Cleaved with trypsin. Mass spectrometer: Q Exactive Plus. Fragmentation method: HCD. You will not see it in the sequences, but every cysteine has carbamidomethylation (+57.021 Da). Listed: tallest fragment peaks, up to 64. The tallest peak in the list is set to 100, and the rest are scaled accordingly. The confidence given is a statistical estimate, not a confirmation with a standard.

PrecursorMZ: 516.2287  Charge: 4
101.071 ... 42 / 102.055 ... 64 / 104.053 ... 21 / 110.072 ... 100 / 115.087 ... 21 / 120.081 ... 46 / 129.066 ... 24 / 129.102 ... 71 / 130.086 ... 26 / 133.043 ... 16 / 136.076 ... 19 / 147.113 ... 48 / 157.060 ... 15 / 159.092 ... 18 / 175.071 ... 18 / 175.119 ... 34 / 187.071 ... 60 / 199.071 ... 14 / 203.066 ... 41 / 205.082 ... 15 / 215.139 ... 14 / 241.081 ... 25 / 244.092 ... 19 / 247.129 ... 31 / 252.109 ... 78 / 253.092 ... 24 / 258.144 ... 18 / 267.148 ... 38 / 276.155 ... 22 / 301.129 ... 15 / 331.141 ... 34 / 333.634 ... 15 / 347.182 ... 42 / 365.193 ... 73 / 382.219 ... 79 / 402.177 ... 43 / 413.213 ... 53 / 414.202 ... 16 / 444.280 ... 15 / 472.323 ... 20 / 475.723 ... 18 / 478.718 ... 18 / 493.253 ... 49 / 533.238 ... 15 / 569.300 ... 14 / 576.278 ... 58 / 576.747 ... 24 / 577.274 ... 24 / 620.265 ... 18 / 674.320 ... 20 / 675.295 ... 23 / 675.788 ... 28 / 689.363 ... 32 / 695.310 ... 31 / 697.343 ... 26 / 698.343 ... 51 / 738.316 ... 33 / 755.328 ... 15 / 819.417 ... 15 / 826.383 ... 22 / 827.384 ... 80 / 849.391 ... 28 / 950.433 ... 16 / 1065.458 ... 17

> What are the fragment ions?
147.113 y1, 276.155 y2, 413.213 y3, 576.278 y4, 689.363 y5, 849.391 y6, 950.433 y7, 475.723 y7++, 1065.458 y8, 533.238 y8++, 576.747 y9++, 620.265 y10++, 252.109 b2, 365.193 b3, 493.253 b4, 247.129 b4++, 695.310 b6, 129.102 y1-H2O, 130.086 y1-NH3, 258.144 y2-H2O, 675.295 y11-H2O++, 675.788 y11-NH3++, 347.182 b3-H2O, 157.060 int. SS-H2O, 175.071 int. SS, 203.066 int. SD, 244.092 int. DQ, 301.129 int. YH, 101.071 immonium Q, 102.055 immonium E, 110.072 immonium H, 133.043 immonium C(cam), 136.076 immonium Y

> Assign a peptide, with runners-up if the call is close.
{"HNLQSDQSSDTCIYHEK": "almost certain, 99%"}

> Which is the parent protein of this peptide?
Prolyl endopeptidase (AXG93_1175s1110, A0A176VP96), residues 386 to 402; number of other genes with the same peptide: 1.

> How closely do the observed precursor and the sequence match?
The calculated m/z is 516.2287, so the error is 0.0 ppm.

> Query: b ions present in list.
b2, b3, b4 and b6.